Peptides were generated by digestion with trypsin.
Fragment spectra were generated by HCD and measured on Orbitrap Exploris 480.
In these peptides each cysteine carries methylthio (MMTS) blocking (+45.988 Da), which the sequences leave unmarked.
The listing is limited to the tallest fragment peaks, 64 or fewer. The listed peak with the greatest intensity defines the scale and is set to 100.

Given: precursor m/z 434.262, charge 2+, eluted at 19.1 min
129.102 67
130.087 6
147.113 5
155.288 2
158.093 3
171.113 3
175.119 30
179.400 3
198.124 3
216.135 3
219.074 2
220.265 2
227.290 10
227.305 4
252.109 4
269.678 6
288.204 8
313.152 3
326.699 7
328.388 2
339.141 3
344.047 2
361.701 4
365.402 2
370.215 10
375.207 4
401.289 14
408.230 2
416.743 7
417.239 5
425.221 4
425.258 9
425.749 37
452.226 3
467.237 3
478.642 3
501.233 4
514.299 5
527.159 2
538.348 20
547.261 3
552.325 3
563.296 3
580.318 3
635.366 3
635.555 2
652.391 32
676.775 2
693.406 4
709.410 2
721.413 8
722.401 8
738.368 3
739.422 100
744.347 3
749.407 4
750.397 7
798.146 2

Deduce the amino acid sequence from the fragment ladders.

Precursor: m/z 434.262; charge: 2+; neutral mass: 866.509 Da.

The y series goes from the C-terminus, and its starting value is water plus a proton (19.018):
y1 175.119: +156.101 = R
y2 288.204: +113.085 = L/I
y3 401.289: +113.085 = L/I
y4 538.348: +137.059 = H
y5 652.391: +114.043 = N
y6 739.422: +87.031 = S
Delta (MH+ - last y): 128.09 = K

b ions read from the N-terminal end; the starting point is a proton (1.007):
b2 216.135: +215.128 = a gap, perhaps K + S
b4 467.237: +251.102 = a gap, perhaps H + N
b5 580.318: +113.081 = L/I
b6 693.406: +113.088 = L/I
Last b -> MH+ - H2O (whole peptide): 156.10 = R

The peptide that matches is KSNHLLR, with a calculated mass of 866.509 Da. Telling L from I takes more than these masses.

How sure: confident
Interpreted peaks: y1-NH3 at 158.093 | y1 at 175.119 | b2-H2O at 198.124 | b2 at 216.135 | int. NH at 252.109 | y4(2+) at 269.678 | y2 at 288.204 | b3-NH3 at 313.152 | y5(2+) at 326.699 | int. SNH at 339.141 | y6-NH3(2+) at 361.701 | y6(2+) at 370.215 | y3 at 401.289 | precursor-H2O(2+) at 425.258 | precursor-NH3(2+) at 425.749 | int. SNHL at 452.226 | b4 at 467.237 | y4 at 538.348 | a5 at 552.325 | b5-NH3 at 563.296 | b5 at 580.318 | y5-NH3 at 635.366 | y5 at 652.391 | b6 at 693.406 | y6-H2O at 721.413 | y6-NH3 at 722.401 | y6 at 739.422